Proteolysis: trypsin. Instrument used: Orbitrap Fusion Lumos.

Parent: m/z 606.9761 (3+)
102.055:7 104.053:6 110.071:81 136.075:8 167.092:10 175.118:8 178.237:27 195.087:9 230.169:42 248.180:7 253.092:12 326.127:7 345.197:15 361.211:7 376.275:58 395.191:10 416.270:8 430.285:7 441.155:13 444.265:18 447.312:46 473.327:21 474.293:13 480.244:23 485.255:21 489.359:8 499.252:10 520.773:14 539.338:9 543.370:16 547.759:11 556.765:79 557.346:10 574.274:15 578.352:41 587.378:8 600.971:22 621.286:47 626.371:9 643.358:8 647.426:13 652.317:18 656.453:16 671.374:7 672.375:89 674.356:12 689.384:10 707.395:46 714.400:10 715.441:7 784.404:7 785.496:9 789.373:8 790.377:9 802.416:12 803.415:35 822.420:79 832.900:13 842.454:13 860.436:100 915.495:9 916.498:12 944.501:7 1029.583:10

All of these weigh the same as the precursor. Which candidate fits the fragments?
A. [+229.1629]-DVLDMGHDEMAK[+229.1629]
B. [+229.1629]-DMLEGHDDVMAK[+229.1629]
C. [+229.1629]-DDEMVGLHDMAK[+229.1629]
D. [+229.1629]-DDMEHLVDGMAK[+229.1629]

Choose A, [+229.1629]-DVLDMGHDEMAK[+229.1629]. Number of matched b and y ions: 16 for A, 5 for B, 5 for C and 5 for D.

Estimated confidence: confident
Peak annotations:
376.275: y1
447.312: y2
578.352: y3
707.395: y4
822.420: y5
480.244: y6^2
574.274: y8^2
345.197: b1
444.265: b2
557.346: b3
672.375: b4
803.415: b5
860.436: b6
499.252: b7^2
556.765: b8^2
621.286: b9^2
430.285: y2-NH3
689.384: y4-H2O
539.338: b3-H2O
547.759: b8-H2O^2
416.270: a2
600.971: precursor-H2O^3
167.092: GH-CO internal
195.087: GH internal
253.092: HD internal
326.127: MGH internal
441.155: DMGH internal
102.055: imm. E
104.053: imm. M
110.071: imm. H
230.169: cleaved tag